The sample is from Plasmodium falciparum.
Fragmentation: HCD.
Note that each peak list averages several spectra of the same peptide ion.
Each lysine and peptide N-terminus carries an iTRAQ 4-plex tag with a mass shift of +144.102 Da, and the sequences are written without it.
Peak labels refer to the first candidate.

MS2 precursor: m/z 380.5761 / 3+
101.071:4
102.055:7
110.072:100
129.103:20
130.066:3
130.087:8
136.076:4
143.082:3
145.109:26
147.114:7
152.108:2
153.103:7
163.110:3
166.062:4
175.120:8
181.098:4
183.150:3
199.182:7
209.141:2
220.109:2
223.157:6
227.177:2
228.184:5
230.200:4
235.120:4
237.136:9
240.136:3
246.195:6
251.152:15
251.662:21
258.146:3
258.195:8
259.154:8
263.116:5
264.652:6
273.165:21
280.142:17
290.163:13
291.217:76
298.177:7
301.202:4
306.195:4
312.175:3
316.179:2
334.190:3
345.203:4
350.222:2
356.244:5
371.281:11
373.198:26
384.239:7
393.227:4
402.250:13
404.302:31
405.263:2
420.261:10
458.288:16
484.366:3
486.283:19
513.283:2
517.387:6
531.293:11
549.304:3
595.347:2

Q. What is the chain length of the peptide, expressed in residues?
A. A total of 7 residues.

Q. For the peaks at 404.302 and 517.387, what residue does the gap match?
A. The difference is 113.085, which corresponds to leucine or isoleucine (L/I), residue mass 113.084.

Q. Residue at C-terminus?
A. Lysine [K].

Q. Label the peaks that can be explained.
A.
Imm-H	110.072
y1	291.217
y2	404.302
b2	373.198
whole tag	145.109
b3	486.283
a3	458.288
internal-LH	251.152
b1	259.154
internal-IL-CO	199.182
internal-LH-CO	223.157
y3	517.387
a2	345.203
b4²⁺	312.175
internal-IL	227.177

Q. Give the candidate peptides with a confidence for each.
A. NNLHILK (confident)